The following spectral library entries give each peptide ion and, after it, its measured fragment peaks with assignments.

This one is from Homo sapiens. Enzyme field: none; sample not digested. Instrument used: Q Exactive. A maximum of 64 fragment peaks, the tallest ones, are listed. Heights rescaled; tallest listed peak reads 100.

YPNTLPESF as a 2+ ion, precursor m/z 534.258
120.074 59
129.102 7
132.102 16
133.086 34
136.076 88 imm(Y)
147.065 6
166.086 100 y1
177.112 11
182.081 16
183.149 6
191.091 9
199.108 18
207.111 14
212.103 14
227.103 32
235.107 15 y2-H2O
253.118 69 y2
283.145 80
295.140 34 int PNT-H2O
296.123 7 int PES-H2O
311.139 10
313.151 27 int PNT
314.133 15 int PES
329.101 6
341.182 20
375.165 6 b3
378.738 10
382.208 7
398.239 7
408.224 16
426.236 28 int PNTL
431.184 7
440.251 25
448.219 5 a4
458.204 24 b4-H2O
461.203 23 y4-H2O
476.214 22 b4
476.733 6
477.705 6
479.213 23 y4
511.287 21
517.282 11
526.269 6
543.293 14
544.273 14
561.304 51 a5
571.289 25 b5-H2O
572.277 13 b5-NH3
589.298 61 b5
596.378 18
624.372 53
754.354 7
755.467 73
797.381 11 b7-H2O
815.393 24 b7
840.390 6
855.409 14
856.406 41
866.393 8
874.436 6
884.415 7 b8-H2O
952.459 7
953.435 39
953.466 36
Reliability: 98%

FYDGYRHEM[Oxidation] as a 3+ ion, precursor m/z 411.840
120.075 87
121.084 6
123.563 4
129.102 2
136.076 100 imm(Y)
166.053 17 y1
167.081 3
207.114 3
213.087 15
233.092 8
251.102 8 int YD-CO
259.075 4
277.085 13 y2-H2O
279.098 11 int YD
283.035 6
283.144 26 a2
311.030 7
315.143 3
322.151 3
365.670 4
377.193 6 int GYR
379.664 5
395.265 12
395.669 7 y6-H2O++
430.188 19
432.157 4 y3
444.672 4
447.198 5
453.679 3 y7-NH3++
461.191 5
462.127 4
470.214 4 b7++
472.826 4
492.222 6 int DGYR
494.246 13
503.212 2
514.252 8 int GYRH
527.759 3
534.713 8 y8-H2O++
588.257 8 y4
623.055 9
629.278 16
629.376 4
643.292 7
655.286 5
744.340 53 y6-CH4SO
745.353 6
751.313 7 y5
758.324 10
776.328 7
790.328 5 y6-H2O
792.338 15
808.349 89 y6
859.361 18
905.355 18 y7-H2O
921.390 11 b7-H2O
923.363 79 y7
1004.415 12
1022.423 36
1053.506 9
1086.429 61 y8
Reliability: 99%

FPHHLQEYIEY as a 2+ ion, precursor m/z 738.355
120.078 13 imm(F)
123.156 3
129.102 4
133.086 3
136.076 21 imm(Y)
152.057 3
165.055 5
166.086 3
182.081 16 y1
215.139 5 int IE-CO
217.134 3 a2
243.134 8 int IE
247.108 12
247.131 2 int HH-CO
249.127 2
249.160 4
275.126 2 int HH
277.119 2
283.143 2
293.113 41 y2-H2O
311.125 3 y2
314.136 3
372.181 3 b6-NH3++
380.700 3 b6++
382.189 2 b3
388.209 2 int HHL
406.200 2 y3-H2O
421.176 2 int QEY
453.219 5
492.661 5
504.250 2
516.271 2 int HHLQ
518.242 6 b8-NH3++
569.299 3
574.287 3 b9-H2O++
583.295 3 b9++
607.285 2 y9-H2O++
632.332 5 b5
645.307 4
652.037 2
671.316 2
742.358 5
757.410 2
760.386 11 b6
780.389 5
784.390 3
808.371 7
849.457 2
851.437 3
877.432 7
889.427 50 b7
905.431 9
913.437 4
921.458 4
1018.482 4
1024.500 34 a8
1034.486 4 b8-H2O
1035.469 5 b8-NH3
1050.500 4
1052.496 100 b8
1137.579 7 a9
1165.572 23 b9
1294.614 5 b10
1333.529 3
Reliability: 99%